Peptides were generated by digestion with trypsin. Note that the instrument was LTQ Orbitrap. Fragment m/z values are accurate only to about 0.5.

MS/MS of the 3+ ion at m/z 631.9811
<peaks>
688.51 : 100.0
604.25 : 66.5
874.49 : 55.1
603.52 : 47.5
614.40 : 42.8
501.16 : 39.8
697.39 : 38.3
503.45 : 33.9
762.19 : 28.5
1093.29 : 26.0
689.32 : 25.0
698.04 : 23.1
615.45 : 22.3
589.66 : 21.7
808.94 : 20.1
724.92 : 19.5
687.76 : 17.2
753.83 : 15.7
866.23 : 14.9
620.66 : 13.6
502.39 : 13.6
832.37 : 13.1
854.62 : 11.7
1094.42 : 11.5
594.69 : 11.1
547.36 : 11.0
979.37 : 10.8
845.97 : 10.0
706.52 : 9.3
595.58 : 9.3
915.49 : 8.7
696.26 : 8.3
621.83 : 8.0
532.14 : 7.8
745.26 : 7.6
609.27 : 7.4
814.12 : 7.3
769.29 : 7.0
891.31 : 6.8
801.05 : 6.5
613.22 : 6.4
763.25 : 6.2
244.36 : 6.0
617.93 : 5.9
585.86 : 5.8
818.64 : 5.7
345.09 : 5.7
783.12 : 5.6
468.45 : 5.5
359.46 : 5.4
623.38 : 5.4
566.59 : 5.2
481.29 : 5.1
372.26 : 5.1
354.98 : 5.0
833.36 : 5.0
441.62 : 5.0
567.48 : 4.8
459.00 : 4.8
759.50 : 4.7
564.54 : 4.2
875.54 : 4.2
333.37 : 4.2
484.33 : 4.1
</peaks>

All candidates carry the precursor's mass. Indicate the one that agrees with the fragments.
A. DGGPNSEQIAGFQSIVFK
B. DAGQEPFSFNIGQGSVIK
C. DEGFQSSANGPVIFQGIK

Answer: B

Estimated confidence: near certain, 99%
Fragment assignments:
359.46  y3
372.26  b4
481.29  b9-H2O++
501.16  b5
503.45  y5
532.14  y10++
547.36  b10++
594.69  b11-H2O++
604.25  b11++
614.40  y6-NH3
615.45  y6-NH3 13C
623.38  b12-H2O++
688.51  y7
689.32  y7 13C
696.26  b13++
697.39  y13++
724.92  b14++
745.26  b7
759.50  b15-H2O++
762.19  y14++
808.94  b16-H2O++
832.37  b8
833.36  b8 13C
854.62  y16++
874.49  b17++
915.49  y9
979.37  b9
1093.29  b10
1094.42  b10 13C